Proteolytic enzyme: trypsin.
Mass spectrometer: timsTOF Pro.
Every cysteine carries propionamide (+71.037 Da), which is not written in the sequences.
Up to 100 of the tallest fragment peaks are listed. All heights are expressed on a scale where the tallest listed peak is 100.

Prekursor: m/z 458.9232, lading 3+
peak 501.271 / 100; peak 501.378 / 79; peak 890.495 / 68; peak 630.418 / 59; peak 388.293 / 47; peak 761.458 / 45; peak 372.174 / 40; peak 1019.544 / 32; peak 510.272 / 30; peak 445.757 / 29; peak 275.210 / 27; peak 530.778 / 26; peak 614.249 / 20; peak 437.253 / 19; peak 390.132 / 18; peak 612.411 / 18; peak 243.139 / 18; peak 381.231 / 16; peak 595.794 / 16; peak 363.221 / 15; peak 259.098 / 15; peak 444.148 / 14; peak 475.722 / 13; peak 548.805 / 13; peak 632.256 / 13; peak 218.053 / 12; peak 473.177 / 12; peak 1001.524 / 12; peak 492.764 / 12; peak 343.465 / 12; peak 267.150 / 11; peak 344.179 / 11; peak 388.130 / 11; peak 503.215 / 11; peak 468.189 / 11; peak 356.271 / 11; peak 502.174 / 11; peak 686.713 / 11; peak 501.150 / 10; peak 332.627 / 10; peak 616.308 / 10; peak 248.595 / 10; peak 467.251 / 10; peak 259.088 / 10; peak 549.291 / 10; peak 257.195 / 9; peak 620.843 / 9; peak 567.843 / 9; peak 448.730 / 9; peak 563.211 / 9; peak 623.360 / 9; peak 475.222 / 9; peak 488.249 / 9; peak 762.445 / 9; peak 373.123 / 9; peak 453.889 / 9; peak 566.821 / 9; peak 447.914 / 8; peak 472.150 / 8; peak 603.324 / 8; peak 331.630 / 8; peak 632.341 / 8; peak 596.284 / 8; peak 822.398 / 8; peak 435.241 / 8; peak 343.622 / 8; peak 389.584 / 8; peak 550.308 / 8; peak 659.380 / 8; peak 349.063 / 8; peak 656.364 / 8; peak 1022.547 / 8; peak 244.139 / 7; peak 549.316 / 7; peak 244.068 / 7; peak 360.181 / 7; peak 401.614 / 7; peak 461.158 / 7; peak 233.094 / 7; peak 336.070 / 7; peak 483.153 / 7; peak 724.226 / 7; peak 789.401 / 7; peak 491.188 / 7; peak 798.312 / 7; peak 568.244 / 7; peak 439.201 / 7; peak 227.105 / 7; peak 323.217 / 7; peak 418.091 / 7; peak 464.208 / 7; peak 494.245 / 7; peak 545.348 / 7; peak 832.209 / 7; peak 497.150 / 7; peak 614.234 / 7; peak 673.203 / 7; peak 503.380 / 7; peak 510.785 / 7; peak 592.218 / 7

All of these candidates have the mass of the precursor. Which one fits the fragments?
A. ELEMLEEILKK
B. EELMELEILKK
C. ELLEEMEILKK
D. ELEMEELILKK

Select C (ELLEEMEILKK). In terms of matched b and y ions, the counts are 9 for A, 9 for B, 12 for C and 8 for D.

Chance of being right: 99%
Peaks accounted for: [(257.195, "y2-H2O"), (275.210, "y2"), (372.174, "internal-LEE"), (381.231, "y6(2+)"), (388.293, "y3"), (390.132, "internal-EEM"), (445.757, "y7(2+)"), (467.251, "b4-H2O"), (501.271, "y8-H2O(2+)"), (501.378, "y4"), (503.215, "internal-LEEM"), (510.272, "y8(2+)"), (566.821, "y9(2+)"), (596.284, "b5-H2O"), (612.411, "y5-H2O"), (623.360, "y10(2+)"), (630.418, "y5"), (761.458, "y6"), (890.495, "y7"), (1001.524, "y8-H2O"), (1019.544, "y8")]